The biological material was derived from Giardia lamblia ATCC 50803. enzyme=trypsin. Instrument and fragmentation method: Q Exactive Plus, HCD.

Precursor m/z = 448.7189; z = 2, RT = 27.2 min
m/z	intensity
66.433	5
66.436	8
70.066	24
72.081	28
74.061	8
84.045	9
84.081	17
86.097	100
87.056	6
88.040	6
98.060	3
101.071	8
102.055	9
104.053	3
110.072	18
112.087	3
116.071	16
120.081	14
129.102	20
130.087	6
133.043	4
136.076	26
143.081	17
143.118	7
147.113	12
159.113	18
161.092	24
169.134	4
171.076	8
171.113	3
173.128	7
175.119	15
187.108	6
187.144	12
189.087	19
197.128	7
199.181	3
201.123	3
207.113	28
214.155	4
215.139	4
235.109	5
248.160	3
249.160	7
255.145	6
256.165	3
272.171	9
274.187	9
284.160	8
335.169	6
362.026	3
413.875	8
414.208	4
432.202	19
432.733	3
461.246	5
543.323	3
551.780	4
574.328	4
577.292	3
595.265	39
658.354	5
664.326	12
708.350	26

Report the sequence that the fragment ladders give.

The precursor ion at m/z 448.7189 carries charge 2+, so its neutral mass is 895.423 Da.

Starting from water plus a proton (19.018), the y series reads from the C-terminus:
y1 175.119: +156.101 = R
y2 272.171: +97.052 = P
y3 432.202: +160.031 = C(+57.02)
y4 595.265: +163.063 = Y
y5 708.350: +113.085 = L/I
End of the y ladder to MH+: 188.08 = a gap consistent with G + M, or S + T

Result: <188.08>LYC(cam)PR, incomplete where a mass is shown. L = Leu or Ile.

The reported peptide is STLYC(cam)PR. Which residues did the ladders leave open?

Gap 188.08 -> ST (188.080)
Its calculated mass is 895.422 Da, and the precursor gives 895.423.

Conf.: 99%
Fragment ions:
- 70.066: immonium P
- 74.061: immonium T
- 86.097: immonium L/I
- 112.087: immonium R-NH3
- 133.043: immonium C(cam)
- 136.076: immonium Y
- 161.092: a2
- 171.076: b2-H2O
- 175.119: y1
- 187.144: int TL-CO
- 189.087: b2
- 197.128: int TL-H2O
- 215.139: int TL
- 255.145: y2-NH3
- 272.171: y2
- 284.160: b3-H2O
- 432.202: y3
- 595.265: y4
- 708.350: y5